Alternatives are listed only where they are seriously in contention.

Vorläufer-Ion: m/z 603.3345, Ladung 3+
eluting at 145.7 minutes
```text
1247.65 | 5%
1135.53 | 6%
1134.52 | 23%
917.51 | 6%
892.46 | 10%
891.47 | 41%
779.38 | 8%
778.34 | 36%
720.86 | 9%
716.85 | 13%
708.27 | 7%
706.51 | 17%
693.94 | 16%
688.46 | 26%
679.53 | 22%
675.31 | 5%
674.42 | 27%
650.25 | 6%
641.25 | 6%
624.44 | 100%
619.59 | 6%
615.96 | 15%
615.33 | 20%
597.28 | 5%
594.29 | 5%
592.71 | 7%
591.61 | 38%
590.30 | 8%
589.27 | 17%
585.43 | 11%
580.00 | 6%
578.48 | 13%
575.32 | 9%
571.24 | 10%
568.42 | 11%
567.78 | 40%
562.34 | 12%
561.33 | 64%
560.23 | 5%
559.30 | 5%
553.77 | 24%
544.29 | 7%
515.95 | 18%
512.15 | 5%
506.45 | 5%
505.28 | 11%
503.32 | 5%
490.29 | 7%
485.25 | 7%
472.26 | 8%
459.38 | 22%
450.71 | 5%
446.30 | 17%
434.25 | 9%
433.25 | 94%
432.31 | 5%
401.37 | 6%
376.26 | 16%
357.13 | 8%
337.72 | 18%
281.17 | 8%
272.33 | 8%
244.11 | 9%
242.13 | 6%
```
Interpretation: (tmt)-GTDFQLN(deam)QLQGK(tmt) (confidence 80%); or (tmt)-GTDFQLNQ(deam)LQGK(tmt) (confidence 15%)
Neutral mass: 1806.982 Da
Peak annotations, taking the likeliest candidate: b9^2 = 624.44, y2 = 433.25, y3 = 561.33, b6 = 891.47, b8^2 = 567.78, b5 = 778.34, y4 = 674.42, b10^2 = 688.46, b8 = 1134.52, b10-H2O^2 = 679.53, y6^2 = 459.38, b9-H2O^2 = 615.33, y7^2 = 515.95, y4^2 = 337.72, b6^2 = 446.30, y1 = 376.26, b11^2 = 716.85, y3 iso1 = 562.34, b6 iso1 = 892.46, y2 iso1 = 434.25, b5 iso1 = 779.38, y3^2 = 281.17, b3-H2O = 485.25, y3-NH3 = 544.29, y8^2 = 580.00, y6 = 917.51, b8 iso1 = 1135.53, b4 = 650.25, b3 = 503.32, b9 = 1247.65, y4 iso1 = 675.31

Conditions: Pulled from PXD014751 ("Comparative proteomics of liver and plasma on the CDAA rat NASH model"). The sample was sourced from Rattus norvegicus. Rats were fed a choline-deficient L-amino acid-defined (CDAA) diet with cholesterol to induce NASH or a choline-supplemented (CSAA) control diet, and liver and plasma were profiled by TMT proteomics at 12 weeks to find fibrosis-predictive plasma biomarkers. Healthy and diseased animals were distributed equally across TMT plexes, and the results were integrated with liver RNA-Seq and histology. Sample conditions: strain: Han Wistar (RjHan:WI); time: 12 weeks on diet; diet: CDAA and CSAA animals mixed in one TMT plex. The proteins were cleaved with trypsin. Instrument: Orbitrap Fusion Lumos (fragmentation by CID). Fragment tolerance: 0.5 m/z.